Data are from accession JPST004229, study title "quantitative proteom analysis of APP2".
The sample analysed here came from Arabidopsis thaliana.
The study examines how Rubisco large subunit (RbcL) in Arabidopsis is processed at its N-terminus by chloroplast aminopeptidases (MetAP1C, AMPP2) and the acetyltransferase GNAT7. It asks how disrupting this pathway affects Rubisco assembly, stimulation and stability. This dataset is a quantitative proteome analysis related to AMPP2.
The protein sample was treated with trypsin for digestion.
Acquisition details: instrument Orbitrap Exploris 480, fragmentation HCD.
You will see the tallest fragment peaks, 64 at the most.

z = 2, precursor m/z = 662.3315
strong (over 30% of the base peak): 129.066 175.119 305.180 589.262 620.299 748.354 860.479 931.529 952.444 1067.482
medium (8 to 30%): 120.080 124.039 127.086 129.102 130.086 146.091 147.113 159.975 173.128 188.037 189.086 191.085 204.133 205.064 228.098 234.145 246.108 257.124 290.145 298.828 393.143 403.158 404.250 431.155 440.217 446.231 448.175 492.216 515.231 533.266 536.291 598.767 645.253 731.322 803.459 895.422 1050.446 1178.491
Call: STGM[+15.9949]AGSQALVASK
Confidence: 0.99
Formula: C53H94N16O21S
Mass error: -1.2 ppm
Explained intensity: 29%
Backbone bonds with an ion: 9 of 13
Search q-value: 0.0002
Precursor neutral mass: 1322.648 Da
Residues whose order the peaks leave open: S1-T2, S7-L10
Fragment ions: {"y1-H2O": 129.102, "y1-NH3": 130.086, "y1": 147.113, "b2": 189.086, "b3-H2O": 228.098, "y2": 234.145, "b3": 246.108, "y3": 305.180, "b4": 393.143, "y4": 404.250, "y8": 803.459, "y9": 860.479, "y10": 931.529}
Likely also present: GAQNGFQSSGVDR (2+), giving b2 129.066, y1 175.119, b3 257.124, y2 290.145, y5 533.266, y6 620.299, y7 748.354, y8 895.422, y9 952.444